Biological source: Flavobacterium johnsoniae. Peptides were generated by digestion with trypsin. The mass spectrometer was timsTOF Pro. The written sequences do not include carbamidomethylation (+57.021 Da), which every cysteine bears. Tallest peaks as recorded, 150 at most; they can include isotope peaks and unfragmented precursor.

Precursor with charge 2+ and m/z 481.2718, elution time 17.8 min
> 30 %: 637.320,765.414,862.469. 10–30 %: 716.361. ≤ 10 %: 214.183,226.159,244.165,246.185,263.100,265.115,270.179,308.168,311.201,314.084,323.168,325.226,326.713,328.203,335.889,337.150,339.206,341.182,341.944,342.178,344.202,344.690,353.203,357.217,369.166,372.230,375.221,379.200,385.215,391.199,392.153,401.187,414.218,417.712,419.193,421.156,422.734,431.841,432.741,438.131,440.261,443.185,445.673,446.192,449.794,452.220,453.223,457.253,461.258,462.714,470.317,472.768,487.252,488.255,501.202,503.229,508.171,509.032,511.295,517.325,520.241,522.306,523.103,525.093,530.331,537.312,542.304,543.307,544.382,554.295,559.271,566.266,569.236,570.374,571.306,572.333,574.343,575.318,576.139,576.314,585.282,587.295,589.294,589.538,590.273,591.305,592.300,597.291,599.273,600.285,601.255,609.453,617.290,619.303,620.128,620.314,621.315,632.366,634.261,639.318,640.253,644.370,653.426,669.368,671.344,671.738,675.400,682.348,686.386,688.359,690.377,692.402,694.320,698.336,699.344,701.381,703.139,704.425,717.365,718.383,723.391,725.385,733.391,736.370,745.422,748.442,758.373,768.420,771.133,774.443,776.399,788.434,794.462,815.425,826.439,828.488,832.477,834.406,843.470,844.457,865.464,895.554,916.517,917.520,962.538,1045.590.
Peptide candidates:
  VPKDFEVK [confident]
PTMs: none
Elemental formula: C45H72N10O13
Calculated mass: 960.5280 Da
Precursor error: +1.1 ppm
Protein: ATP-binding protein (Fjoh_3012, A5FFI7)
Location: 775-782
Protein's organism: Flavobacterium johnsoniae
Observed mass: 960.529 Da
Ion assignments:
862.47	y7
765.41	y6
637.32	y5
716.36	b6
617.29	internal PKDFE
520.24	internal KDFE
619.30	y5-H2O
246.19	y2
815.43	b7
699.34	b6-NH3
341.18	internal PKD
375.22	y3
717.37	b6 13C
391.20	internal KDF
357.22	y3-H2O
325.23	b3
844.46	y7-H2O
422.73	y7-H2O++